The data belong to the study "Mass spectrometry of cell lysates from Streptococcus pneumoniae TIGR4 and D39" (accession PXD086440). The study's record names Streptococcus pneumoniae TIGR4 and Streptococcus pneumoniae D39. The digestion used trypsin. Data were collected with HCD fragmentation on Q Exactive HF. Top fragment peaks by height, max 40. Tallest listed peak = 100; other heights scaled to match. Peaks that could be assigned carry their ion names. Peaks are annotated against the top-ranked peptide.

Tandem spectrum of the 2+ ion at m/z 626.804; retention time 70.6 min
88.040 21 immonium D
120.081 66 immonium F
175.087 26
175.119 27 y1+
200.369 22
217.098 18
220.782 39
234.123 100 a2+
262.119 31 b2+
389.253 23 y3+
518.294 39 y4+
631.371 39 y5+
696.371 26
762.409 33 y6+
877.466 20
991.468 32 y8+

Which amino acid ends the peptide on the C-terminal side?
R, arginine.

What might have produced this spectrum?
NFNDMIETLR
Certainty: 99%
Also possible: none close

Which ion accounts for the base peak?
The signal at m/z 234.123 corresponds to a2+, namely the first 2 residues (NF), charge 1+, minus CO.

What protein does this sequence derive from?
Tyrosine-protein kinase CpsD (cpsD, Q9AHD2, Streptococcus pneumoniae), residues 134 to 143.

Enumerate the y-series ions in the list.
y1, y3, y4, y5, y6 and y8.